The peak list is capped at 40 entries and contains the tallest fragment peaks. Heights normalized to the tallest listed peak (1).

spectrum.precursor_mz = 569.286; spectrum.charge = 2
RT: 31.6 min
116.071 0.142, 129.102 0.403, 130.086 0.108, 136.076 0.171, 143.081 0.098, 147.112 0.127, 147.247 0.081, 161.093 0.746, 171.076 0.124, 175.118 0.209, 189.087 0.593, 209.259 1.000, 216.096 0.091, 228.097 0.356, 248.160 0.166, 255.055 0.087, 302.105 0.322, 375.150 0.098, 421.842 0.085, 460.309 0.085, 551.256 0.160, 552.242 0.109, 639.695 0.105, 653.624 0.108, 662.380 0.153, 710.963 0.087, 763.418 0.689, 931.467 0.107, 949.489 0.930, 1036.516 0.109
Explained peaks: [(147.112, "y1"), (248.160, "y2"), (460.309, "y4"), (662.380, "y6"), (763.418, "y7"), (949.489, "y9"), (1036.516, "y10"), (189.087, "b2"), (375.150, "b4"), (129.102, "y1-H2O"), (130.086, "y1-NH3"), (931.467, "y9-H2O"), (171.076, "b2-H2O"), (228.097, "b3-H2O"), (161.093, "a2")]
Candidate sequences:
1. TSGETSDIVTK - 99%
Modifications: none
Elemental formula: C46H80N12O21
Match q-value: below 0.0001
Neutral mass: 1136.557 Da

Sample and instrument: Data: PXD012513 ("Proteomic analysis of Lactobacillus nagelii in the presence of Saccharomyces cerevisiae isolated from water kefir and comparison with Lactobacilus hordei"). Sample details: organism: Liquorilactobacillus hordei; strain: TMW 1.1822; material: whole culture cells; treatment: none (single culture); time: 10 hour; medium: water kefir medium. Proteins were digested with trypsin. For these measurements the instrument was Q Exactive HF and fragmentation was done by HCD.